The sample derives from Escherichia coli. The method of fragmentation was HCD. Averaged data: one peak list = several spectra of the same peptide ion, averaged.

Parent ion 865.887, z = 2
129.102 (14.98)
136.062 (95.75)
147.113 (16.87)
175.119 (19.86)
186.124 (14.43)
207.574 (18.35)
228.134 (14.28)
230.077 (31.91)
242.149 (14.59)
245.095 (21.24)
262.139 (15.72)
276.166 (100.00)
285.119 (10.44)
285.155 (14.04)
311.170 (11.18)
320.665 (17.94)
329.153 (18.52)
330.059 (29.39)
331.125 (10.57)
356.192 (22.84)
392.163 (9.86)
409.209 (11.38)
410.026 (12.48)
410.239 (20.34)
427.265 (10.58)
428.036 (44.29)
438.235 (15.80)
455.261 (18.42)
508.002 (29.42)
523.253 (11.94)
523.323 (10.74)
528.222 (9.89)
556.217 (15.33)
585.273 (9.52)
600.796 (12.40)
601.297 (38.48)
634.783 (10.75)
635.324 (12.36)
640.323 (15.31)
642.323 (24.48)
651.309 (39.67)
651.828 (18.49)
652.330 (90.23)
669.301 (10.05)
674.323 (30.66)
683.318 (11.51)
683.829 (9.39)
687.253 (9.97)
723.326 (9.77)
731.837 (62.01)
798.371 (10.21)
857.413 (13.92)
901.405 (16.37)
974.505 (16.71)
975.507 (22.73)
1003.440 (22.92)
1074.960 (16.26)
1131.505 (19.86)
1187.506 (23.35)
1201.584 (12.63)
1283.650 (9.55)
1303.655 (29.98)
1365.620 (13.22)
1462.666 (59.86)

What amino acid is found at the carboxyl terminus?
Residue: arginine (R).

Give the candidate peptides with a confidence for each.
HMPPHQHGSHHGDTR (0.99)

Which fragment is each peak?
mz,ion
175.119,y1
276.166,y2
585.273,y5
634.783,y11(2+)
723.326,y13-NH3(2+)
731.837,y13(2+)
1003.440,y9
1131.505,y10
1365.620,y12
1462.666,y13

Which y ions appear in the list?
y1, y2, y5, y9, y10, y11, y12 and y13.

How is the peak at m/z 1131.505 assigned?
The signal at m/z 1131.505 corresponds to y10, namely the last 10 residues (QHGSHHGDTR), charge 1+.